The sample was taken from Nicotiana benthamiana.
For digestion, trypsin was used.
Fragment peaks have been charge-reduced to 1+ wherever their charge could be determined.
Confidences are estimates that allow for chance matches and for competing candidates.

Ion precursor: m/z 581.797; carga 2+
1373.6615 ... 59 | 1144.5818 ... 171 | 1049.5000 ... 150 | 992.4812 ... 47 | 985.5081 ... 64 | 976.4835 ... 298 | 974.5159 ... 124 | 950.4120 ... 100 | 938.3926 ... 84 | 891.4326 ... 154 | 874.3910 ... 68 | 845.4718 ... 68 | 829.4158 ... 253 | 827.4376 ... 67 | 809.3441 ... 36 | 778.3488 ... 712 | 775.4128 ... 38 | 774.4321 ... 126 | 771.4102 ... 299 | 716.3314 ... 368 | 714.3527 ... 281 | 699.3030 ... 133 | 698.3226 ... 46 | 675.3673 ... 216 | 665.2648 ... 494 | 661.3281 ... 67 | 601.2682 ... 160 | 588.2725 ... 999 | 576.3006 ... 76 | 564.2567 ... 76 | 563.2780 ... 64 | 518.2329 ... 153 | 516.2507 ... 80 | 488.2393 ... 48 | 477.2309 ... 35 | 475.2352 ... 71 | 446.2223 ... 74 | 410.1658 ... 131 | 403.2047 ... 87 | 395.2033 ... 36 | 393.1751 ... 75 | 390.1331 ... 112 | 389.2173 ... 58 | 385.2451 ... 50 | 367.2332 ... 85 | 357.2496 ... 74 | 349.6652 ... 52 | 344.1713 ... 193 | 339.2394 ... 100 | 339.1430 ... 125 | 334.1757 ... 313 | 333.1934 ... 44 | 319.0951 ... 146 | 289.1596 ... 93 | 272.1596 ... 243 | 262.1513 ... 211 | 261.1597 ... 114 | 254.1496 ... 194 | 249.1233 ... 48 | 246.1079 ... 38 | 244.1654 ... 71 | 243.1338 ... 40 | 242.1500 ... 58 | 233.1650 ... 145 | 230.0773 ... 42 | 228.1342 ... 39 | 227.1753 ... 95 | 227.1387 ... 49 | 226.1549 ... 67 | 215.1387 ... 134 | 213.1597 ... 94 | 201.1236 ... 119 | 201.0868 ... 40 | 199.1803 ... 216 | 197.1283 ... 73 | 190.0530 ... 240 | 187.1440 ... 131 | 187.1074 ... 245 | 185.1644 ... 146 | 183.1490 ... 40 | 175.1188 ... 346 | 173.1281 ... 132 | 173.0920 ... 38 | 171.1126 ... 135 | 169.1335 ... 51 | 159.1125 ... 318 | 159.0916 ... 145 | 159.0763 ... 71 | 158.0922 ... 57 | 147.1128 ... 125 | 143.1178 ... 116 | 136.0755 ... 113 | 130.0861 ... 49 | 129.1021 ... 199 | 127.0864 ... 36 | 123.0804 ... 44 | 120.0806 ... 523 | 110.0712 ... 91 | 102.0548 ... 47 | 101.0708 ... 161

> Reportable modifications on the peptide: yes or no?
No, there is none to report.

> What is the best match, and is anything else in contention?
  SVFLQPNDSR 99%

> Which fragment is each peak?
101.0708	imm. Q
120.0806	imm. F
158.0922	y1-NH3
159.1125	a2
175.1188	y1
187.1074	b2
262.1513	y2
334.1757	b3
349.6652	y6-H2O(2+)
389.2173	internal-FLQ
588.2725	y5
698.3226	y6-H2O
699.3030	y6-NH3
716.3314	y6
829.4158	y7
976.4835	y8

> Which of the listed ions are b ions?
b2 and b3.

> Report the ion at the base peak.
The peak at m/z 588.2725 comes from y5, that is, the last 5 residues (PNDSR), charge 1+.

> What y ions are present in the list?
y1, y2, y5, y6, y7 and y8.